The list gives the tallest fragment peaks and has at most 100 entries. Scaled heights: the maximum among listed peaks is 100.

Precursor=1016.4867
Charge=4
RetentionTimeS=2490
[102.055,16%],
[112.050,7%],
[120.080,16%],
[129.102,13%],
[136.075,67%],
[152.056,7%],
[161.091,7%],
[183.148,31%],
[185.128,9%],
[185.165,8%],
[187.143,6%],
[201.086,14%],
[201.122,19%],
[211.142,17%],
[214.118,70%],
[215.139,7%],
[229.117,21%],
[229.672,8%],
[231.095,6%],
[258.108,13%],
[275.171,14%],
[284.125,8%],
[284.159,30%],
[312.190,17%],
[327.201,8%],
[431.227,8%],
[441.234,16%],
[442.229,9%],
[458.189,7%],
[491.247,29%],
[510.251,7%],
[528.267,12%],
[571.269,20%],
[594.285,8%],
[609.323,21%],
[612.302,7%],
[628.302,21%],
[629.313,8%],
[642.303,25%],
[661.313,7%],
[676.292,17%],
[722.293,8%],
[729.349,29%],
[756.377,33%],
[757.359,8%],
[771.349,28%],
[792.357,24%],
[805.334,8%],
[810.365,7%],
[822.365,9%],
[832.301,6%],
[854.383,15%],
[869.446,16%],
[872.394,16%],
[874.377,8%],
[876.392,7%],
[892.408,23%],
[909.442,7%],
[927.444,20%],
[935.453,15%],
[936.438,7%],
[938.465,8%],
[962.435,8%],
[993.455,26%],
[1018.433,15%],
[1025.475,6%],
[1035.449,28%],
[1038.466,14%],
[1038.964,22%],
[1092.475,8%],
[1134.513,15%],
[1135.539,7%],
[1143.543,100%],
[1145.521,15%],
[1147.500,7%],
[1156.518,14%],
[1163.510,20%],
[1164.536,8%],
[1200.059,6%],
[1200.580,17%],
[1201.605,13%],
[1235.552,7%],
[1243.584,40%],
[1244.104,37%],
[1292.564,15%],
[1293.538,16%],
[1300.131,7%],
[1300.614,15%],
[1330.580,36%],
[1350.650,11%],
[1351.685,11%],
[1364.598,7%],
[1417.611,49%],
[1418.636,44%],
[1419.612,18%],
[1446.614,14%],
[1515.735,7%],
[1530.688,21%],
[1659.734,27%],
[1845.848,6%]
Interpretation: VNIDEAETYGAEATLSLPITESVELSSSYTYTHSEQK
Certainty: 99%
Modified residues: none
Formula: C176H272N42O68
Theoretical neutral mass: 4061.9117 Da
Cleavages seen: 29 of 36
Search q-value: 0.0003
Neutral mass: 4061.918 Da
Peak labels:
275.171  y2
491.247  y4
628.302  y5
729.349  y6
892.408  y7
993.455  y8
1156.518  y9
1330.580  y11
1417.611  y12
1530.688  y13
1659.734  y14
1845.848  y16
1038.466  y18^2
1143.543  y20^2
1200.059  y21^2
1243.584  y22^2
1300.131  y23^2
1350.650  y24^2
214.118  b2
327.201  b3
442.229  b4
571.269  b5
642.303  b6
771.349  b7
872.394  b8
1035.449  b9
1092.475  b10
1163.510  b11
1292.564  b12
129.102  y1-H2O
1134.513  y20-H2O^2
854.383  b8-H2O
1018.433  b9-NH3
1145.521  b11-H2O
1446.614  b14-H2O
183.148  int. LP-CO
187.143  int. TL-CO
201.086  int. EA
201.122  int. LS
211.142  int. LP
215.139  int. TL
229.117  int. ID
231.095  int. ET
258.108  int. EQ
312.190  int. PIT
441.234  int. PITE
528.267  int. PITES
102.055  Imm-E
136.075  Imm-Y
1038.964  y18^2 iso1

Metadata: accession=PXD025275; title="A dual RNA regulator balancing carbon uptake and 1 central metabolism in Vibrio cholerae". Sampled organism(s): Vibrio cholerae O1 biovar El Tor str. N16961. Recorded for this sample: material: cell lysate immunoprecipitate; genotype: wild type with empty vector control; treatment: anti-FLAG pull-down; medium: LB; time: mid-log phase. Cleaved with trypsin. Tandem mass spectra were obtained on Q Exactive Plus by means of HCD fragmentation.